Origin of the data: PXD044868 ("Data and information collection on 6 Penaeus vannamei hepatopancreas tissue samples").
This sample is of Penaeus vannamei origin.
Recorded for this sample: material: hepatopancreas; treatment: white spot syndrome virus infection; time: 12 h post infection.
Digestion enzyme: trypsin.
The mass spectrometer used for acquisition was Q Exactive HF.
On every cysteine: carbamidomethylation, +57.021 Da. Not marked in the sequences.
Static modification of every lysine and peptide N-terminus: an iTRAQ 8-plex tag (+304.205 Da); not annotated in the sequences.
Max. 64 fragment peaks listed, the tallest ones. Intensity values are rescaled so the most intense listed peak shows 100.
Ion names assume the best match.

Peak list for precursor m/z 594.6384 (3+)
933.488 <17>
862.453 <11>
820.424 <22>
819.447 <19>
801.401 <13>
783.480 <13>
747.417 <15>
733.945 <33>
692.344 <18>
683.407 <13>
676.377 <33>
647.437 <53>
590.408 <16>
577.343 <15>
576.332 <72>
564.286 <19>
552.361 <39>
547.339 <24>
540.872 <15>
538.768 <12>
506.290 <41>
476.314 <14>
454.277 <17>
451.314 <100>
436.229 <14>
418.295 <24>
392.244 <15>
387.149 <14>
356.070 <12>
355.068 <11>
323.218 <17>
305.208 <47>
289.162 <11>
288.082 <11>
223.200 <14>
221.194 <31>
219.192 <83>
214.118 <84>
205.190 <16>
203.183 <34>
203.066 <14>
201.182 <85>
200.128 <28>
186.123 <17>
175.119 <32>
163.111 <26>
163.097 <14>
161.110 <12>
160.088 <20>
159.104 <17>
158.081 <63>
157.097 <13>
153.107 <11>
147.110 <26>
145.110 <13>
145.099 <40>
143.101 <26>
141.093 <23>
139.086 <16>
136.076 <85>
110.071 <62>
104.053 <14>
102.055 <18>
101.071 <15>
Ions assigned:
immonium Q	101.071
immonium E	102.055
y(1)	175.119
y(2)	289.162
b(1)	418.295
y(3)	436.229
b(2)	547.339
y(4)	564.286
b(3)	676.377
y(5)	692.344
b(4)	747.417
Match: LEEASQQQQFNR, probable
Modified residues: only the fixed ones
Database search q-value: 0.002
Organism: Penaeus vannamei
Neutral mass: 1780.893 Da